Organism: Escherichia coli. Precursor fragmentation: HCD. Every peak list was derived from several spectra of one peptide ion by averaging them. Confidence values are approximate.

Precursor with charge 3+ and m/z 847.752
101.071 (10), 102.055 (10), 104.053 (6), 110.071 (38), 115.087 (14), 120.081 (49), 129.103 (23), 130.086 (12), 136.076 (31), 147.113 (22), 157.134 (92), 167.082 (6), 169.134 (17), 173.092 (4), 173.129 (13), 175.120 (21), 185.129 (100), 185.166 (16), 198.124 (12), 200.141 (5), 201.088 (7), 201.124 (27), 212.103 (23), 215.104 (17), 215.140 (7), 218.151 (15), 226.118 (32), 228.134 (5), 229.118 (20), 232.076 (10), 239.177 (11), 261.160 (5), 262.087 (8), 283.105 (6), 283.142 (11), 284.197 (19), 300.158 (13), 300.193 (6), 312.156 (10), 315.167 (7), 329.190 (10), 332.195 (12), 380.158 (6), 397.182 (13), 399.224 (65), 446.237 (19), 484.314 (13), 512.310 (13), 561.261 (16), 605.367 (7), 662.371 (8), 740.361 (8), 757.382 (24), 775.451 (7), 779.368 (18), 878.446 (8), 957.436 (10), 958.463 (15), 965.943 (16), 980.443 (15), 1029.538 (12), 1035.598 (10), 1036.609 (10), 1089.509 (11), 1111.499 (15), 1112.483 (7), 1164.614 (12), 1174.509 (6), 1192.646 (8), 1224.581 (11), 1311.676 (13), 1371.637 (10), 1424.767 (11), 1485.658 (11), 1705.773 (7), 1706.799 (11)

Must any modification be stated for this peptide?
Yes. Mods: a sodium ion in place of a proton on D20.

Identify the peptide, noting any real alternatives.
#1 ALVDIVPQGNYFLMGGSPVDNNAK plus a sodium ion in place of a proton (+21.982 Da), site not determined - 99%

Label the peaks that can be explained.
101.07  imm(Q)
104.05  imm(M)
120.08  imm(F)
129.10  y1-H2O
130.09  y1-NH3
136.08  imm(Y)
147.11  y1
157.13  a2
185.13  b2
198.12  internal-PQ-CO
200.14  y2-H2O
201.12  y2-NH3
215.10  internal-VD
218.15  y2
226.12  internal-PQ
229.12  internal-DI
261.16  internal-FL
283.14  internal-PQG
284.20  b3
315.17  y3-NH3
332.20  y3
397.18  internal-PQGN
399.22  b4
446.24  y4
484.31  a5
512.31  b5
779.37  y7
957.44  y18-NH3(2+)
965.94  y18(2+)
980.44  y10
1371.64  y13
1705.77  y16
1706.80  y16 iso1

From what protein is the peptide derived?
D-xylose-binding periplasmic protein (xylF, P37387), residues 139 to 162.

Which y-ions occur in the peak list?
y1, y2, y3, y4, y7, y10, y13, y16 and y18.

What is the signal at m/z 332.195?
Peak m/z 332.195 -> y3: the last 3 residues (NAK), charge 1+.